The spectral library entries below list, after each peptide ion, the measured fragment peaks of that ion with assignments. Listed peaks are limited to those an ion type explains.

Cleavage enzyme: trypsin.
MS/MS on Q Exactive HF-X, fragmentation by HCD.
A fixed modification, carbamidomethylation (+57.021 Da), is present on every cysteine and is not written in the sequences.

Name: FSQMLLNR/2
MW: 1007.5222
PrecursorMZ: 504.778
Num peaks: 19
101.07 24 immonium Q
104.05 7 immonium M
120.08 100 immonium F
158.09 12 y(1)-NH3
175.12 45 y(1)
207.12 26 a(2)
216.10 10 SQ internal
235.11 10 b(2)
272.14 7 y(2)-NH3
289.17 20 y(2)
345.16 9 b(3)-H2O
363.17 6 b(3)
402.25 28 y(3)
515.34 37 y(4)
646.38 52 y(5)
757.41 13 y(6)-NH3
774.44 30 y(6)
844.44 6 y(7)-NH3
861.47 29 y(7)
Conf.: confident, 99%

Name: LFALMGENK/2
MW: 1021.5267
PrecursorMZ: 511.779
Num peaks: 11
120.08 95 immonium F
129.10 18 y(1)-H2O
147.11 10 y(1)
233.17 100 a(2)
261.16 72 b(2)
332.20 31 b(3)
447.23 33 y(4)
578.27 39 y(5)
691.35 29 y(6)
762.39 81 b(7)
909.46 20 y(8)
Conf.: confident, 99%